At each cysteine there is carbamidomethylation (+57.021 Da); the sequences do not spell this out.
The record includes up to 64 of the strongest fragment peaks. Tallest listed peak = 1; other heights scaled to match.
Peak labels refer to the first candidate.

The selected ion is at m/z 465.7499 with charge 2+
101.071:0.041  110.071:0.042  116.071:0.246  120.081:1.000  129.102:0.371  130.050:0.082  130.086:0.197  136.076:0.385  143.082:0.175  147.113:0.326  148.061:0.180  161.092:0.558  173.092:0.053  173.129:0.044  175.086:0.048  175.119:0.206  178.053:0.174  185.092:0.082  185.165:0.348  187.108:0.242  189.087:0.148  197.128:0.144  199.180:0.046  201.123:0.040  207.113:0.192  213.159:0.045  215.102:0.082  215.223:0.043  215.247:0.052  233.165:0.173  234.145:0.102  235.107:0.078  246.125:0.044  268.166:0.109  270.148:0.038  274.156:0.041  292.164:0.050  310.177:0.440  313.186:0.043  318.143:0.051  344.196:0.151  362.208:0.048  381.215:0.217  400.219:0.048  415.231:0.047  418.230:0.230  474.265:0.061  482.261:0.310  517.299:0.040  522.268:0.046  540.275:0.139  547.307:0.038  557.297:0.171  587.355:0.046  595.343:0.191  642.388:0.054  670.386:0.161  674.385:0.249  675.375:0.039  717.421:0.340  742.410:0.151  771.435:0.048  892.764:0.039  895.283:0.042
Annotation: 147.113 is y1+, 310.177 is y2+, 381.215 is y3+, 482.261 is y4+, 595.343 is y5+, 742.410 is y6+, 415.231 is y7++, 189.087 is b2+, 129.102 is y1-H2O+, 130.086 is y1-NH3+, 292.164 is y2-H2O+, 318.143 is b3-H2O+, 161.092 is a2+, 173.092 is internal TA, 207.113 is internal SF-CO, 235.107 is internal SF, 344.196 is internal FLT-H2O, 362.208 is internal FLT, 120.081 is immonium F, 136.076 is immonium Y
Peptide: TSFLTAYK (confidence 99%)
Modifications: none | Molecular formula: C44H67N9O13 | Monoisotopic mass: 929.4858 Da | Precursor error: -0.6 ppm | Intensity explained: 51% | Bond coverage: 7 of 7 | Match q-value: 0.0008 | From protein: Dedicator of cytokinesis protein 2 (Dock2, Q8C3J5) | Observed mass: 929.485 Da | Order taken from the database: none

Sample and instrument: organism=Mus musculus. The study asks whether obesity and type 2 diabetes-like metabolic conditions increase glycation, glycoxidation and carbonylation of proteins in antigen presenting cells. Dendritic cells were isolated from leptin-deficient Ob/Ob mice and age-matched C57BL/6 controls in biological triplicates, and label-free bottom-up proteomics mapped redox-mediated post-translational modifications. The enzyme used for digestion was trypsin. The peptides were measured on Q Exactive HF.